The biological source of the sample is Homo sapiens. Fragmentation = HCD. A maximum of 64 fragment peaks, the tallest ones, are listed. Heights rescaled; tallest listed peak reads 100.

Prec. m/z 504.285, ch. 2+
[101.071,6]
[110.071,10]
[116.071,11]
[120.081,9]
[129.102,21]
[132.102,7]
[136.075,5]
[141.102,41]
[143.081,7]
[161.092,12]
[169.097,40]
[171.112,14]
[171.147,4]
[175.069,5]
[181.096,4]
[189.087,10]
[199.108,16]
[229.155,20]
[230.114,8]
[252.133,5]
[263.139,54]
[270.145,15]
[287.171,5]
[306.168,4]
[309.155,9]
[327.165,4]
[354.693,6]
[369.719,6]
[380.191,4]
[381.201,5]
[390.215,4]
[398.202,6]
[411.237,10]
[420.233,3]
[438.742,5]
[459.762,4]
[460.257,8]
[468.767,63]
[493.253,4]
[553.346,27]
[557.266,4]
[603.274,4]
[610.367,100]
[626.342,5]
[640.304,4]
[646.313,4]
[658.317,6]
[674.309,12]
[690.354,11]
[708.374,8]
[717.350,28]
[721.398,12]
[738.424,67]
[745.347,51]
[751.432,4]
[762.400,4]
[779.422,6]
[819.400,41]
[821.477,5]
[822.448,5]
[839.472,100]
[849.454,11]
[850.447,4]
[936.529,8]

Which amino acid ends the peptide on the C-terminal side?
That is leucine or isoleucine (L/I).

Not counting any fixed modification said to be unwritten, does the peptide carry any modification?
Nope.

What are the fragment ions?
101.071 imm(Q) | 132.102 y1 | 141.102 a2 | 169.097 b2 | 171.112 internal PT-CO | 181.096 internal PT-H2O | 199.108 internal PT | 229.155 y2 | 230.114 internal TQ | 252.133 b3-H2O | 270.145 b3 | 309.155 internal PTQ-H2O | 327.165 internal PTQ | 354.693 b7^2 | 369.719 y7^2 | 380.191 b4-H2O | 381.201 b8-H2O^2 | 390.215 b8^2 | 398.202 b4 | 411.237 y8-H2O^2 | 420.233 y8^2 | 438.742 b9^2 | 459.762 y9-H2O^2 | 460.257 y9-NH3^2 | 468.767 y9^2 | 553.346 y5 | 610.367 y6 | 708.374 b7 | 721.398 y7-NH3 | 738.424 y7 | 762.400 b8-NH3 | 779.422 b8 | 821.477 y8-H2O | 822.448 y8-NH3 | 839.472 y8 | 936.529 y9

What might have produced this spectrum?
APTQGPRAPL - near certain

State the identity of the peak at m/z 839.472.
That peak, m/z 839.472, is y8: the last 8 residues (TQGPRAPL), charge 1+.

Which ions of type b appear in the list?
b2, b3, b4, b7, b8 and b9.